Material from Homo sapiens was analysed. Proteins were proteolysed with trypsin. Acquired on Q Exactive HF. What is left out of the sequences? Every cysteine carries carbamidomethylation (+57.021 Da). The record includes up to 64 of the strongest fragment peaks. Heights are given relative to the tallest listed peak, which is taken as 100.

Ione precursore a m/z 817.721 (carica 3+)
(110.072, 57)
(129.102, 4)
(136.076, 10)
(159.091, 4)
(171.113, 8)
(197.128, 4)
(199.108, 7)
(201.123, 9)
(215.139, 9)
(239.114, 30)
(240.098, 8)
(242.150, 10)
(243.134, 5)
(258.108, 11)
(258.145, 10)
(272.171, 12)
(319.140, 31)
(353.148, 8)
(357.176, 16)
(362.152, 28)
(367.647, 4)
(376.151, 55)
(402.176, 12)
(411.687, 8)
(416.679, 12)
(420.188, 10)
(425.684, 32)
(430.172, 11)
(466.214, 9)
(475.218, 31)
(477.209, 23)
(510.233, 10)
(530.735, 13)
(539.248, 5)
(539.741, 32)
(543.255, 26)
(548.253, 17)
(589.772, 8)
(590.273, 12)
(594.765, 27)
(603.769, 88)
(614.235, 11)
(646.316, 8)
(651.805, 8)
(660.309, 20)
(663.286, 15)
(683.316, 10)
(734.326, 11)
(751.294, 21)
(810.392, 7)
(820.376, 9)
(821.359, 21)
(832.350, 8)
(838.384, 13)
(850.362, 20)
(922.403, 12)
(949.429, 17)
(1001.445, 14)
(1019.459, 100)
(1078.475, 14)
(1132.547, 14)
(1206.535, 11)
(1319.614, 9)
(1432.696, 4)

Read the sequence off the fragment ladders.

The precursor appears at m/z 817.721 with charge 3+; its neutral mass is 2450.141 Da.

With water plus a proton (19.018) as the starting point, the y ladder from the C-terminus reads:
y2 319.140: +300.122 = a gap that may be H + Y, or N + W (this step gives no order)
y3 420.188: +101.048 = T
y4 477.209: +57.021 = G
y5 663.286: +186.077 = W
y6 734.326: +71.040 = A
y7 821.359: +87.033 = S
y8 922.403: +101.044 = T
y9 1019.459: +97.056 = P
y10 1132.547: +113.088 = L/I
Last y -> MH+ (whole peptide): 1318.60 = unidentified residues

Starting from a proton (1.007), the b series reads from the N-terminus:
b2 239.114: +238.107 = a gap that may be H + T (this step gives no order)
b(n) 614.235: +375.121 = unidentified residues
b(n) 751.294: +137.059 = H
b(n) 850.362: +99.068 = V
b(n) 949.429: +99.067 = V
b(n) 1078.475: +129.046 = E
b(n) 1206.535: +128.060 = Q
b(n) 1319.614: +113.079 = L/I
b(n) 1432.696: +113.082 = L/I

Putting the steps together: <gap 238.107><gap 375.121>HVVEQLLPTSAWGT<gap 300.122>. This is not a full sequence. Leu and Ile weigh the same, so both are written L.

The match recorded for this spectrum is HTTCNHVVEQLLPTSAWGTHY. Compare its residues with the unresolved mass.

HT weighs 238.107, for the gap of 238.107.
TC(cam)N weighs 375.121, for the gap of 375.121.
HY weighs 300.122, for the gap of 300.122.
Calculated mass 2450.144 Da; observed 2450.141 Da.

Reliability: 99%
Explained peaks: 110.072 -> Imm-H | 136.076 -> Imm-Y | 159.091 -> Imm-W | 171.113 -> int PT-CO | 199.108 -> int PT | 239.114 -> b_2 | 240.098 -> int EQ-H2O | 242.150 -> int QL | 258.108 -> int EQ | 319.140 -> y_2 | 357.176 -> int VEQ | 376.151 -> b_6 2+ | 402.176 -> y_3-H2O | 416.679 -> b_7-H2O 2+ | 420.188 -> y_3 | 425.684 -> b_7 2+ | 466.214 -> b_8-H2O 2+ | 475.218 -> b_8 2+ | 477.209 -> y_4 | 510.233 -> y_9 2+ | 530.735 -> b_9-H2O 2+ | 539.741 -> b_9 2+ | 543.255 -> int PTSAW | 594.765 -> b_10-H2O 2+ | 603.769 -> b_10 2+ | 614.235 -> b_5 | 660.309 -> b_11 2+ | 663.286 -> y_5 | 734.326 -> y_6 | 751.294 -> b_6 | 821.359 -> y_7 | 832.350 -> b_7-H2O | 850.362 -> b_7 | 922.403 -> y_8 | 949.429 -> b_8 | 1001.445 -> y_9-H2O | 1019.459 -> y_9 | 1078.475 -> b_9 | 1132.547 -> y_10 | 1206.535 -> b_10 | 1319.614 -> b_11 | 1432.696 -> b_12